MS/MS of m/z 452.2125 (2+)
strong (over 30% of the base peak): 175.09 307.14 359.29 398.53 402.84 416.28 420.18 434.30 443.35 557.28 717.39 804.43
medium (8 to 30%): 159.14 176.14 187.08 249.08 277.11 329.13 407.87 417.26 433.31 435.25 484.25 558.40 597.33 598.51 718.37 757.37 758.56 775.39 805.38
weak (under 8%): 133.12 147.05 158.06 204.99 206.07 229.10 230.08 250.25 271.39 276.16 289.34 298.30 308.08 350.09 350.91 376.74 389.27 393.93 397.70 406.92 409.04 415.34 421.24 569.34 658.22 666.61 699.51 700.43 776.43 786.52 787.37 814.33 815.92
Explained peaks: 147.05 y1 +K, 307.14 y2 +C(cam), 420.18 y3 +L, 557.28 y4 +H, 717.39 y5 +C(cam), 359.29 y5++, 804.43 y6 +S, 402.84 y6++, 187.08 b2 +VS, 484.25 b4 +C(cam)H, 597.33 b5 +L, 757.37 b6 +C(cam), 329.13 b3-H2O, 159.14 a2, 569.34 a5, 443.35 prec-H2O++, 421.24 y3 isotope, 558.40 y4 isotope, 598.51 b5 isotope, 718.37 y5 isotope, 758.56 b6 isotope, 805.38 y6 isotope
Assignment: VSC(cam)HLC(cam)K - 99%
Mods: carbamidomethylation on C3 and carbamidomethylation on C6
Elemental formula: C36H62N12O11S2
Monoisotopic mass: 902.4102 Da
Precursor mass error: +0.2 ppm
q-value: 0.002
Source protein: Thiol-disulfide isomerase/thioredoxin (HNR31_000930, A0A7V9Z501)
Taxon: Thermaerobacillus caldiproteolyticus
Measured neutral mass: 902.410 Da
Order not shown by the fragments: none

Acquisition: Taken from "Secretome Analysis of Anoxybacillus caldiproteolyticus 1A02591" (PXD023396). The sample under study is from Thermaerobacillus caldiproteolyticus. Conditions of this sample: strain: 1A02591; material: culture supernatant (secretome); medium: casein medium (0.3% casein, 0.2% yeast extract, artificial seawater, pH 7.5); time: 12 h growth at 55°C; extract: TCA/acetone precipitated proteins, trypsin digest; genome: JAEILW000000000. Protease: trypsin. Precursors were fragmented using CID; instrument: LTQ Orbitrap Elite. Fragment tolerance: 0.5 m/z.